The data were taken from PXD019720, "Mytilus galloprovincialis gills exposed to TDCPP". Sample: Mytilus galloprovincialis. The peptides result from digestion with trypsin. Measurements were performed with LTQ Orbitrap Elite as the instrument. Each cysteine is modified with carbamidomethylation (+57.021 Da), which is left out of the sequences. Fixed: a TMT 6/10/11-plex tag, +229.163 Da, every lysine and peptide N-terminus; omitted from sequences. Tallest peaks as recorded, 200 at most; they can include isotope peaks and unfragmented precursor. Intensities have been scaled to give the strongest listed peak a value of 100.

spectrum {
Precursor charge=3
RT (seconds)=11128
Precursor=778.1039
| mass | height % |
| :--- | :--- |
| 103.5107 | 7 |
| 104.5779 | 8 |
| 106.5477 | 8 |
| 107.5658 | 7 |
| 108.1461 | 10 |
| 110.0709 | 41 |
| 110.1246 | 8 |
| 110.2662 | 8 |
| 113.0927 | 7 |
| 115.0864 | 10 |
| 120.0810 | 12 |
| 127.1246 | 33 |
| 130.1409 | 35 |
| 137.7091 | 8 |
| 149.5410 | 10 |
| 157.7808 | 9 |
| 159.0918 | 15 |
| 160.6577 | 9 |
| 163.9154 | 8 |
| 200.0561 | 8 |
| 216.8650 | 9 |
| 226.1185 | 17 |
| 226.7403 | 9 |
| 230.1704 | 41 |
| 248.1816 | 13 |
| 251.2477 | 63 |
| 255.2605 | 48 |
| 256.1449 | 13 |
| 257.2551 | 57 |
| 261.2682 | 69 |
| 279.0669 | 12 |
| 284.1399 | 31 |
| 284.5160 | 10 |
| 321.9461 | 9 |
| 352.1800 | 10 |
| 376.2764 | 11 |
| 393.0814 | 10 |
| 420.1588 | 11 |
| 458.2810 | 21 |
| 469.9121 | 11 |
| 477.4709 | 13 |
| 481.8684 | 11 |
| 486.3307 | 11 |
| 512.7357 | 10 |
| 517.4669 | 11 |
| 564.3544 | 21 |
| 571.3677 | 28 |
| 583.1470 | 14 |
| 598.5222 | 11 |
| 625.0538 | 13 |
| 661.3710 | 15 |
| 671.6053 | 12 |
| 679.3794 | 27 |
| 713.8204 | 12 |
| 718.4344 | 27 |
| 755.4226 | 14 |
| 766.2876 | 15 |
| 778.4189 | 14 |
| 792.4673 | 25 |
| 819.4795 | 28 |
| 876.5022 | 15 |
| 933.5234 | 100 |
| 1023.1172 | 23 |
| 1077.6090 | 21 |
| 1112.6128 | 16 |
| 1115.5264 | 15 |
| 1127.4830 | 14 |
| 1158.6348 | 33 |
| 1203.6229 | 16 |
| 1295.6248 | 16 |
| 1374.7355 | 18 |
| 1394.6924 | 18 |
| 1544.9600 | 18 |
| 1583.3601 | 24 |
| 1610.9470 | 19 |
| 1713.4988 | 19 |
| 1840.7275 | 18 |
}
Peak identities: 376.2764 y1, 564.3544 y3, 679.3794 y4, 792.4673 y5, 1077.6090 y7, 458.2810 b2, 571.3677 b3, 718.4344 b4, 819.4795 b5, 876.5022 b6, 933.5234 b7, 1158.6348 b9, 661.3710 y4-H2O, 120.0810 Imm-F, 159.0918 Imm-W, 230.1704 tag ion, 127.1246 tag reporter, 130.1409 tag reporter
Matches: {"EVIFTGGPQPWVLDTSK": "very high, 99%"}
Modifications: only the fixed ones | Elemental formula: C103[13C]8H172N22[15N]2O30 | Precursor mass error: +0.8 ppm | Bond coverage: 12 of 16 | Precursor neutral mass: 2331.290 Da | Order not shown by the fragments: E1-V2, P8-Q9, W11-V12, T15-S16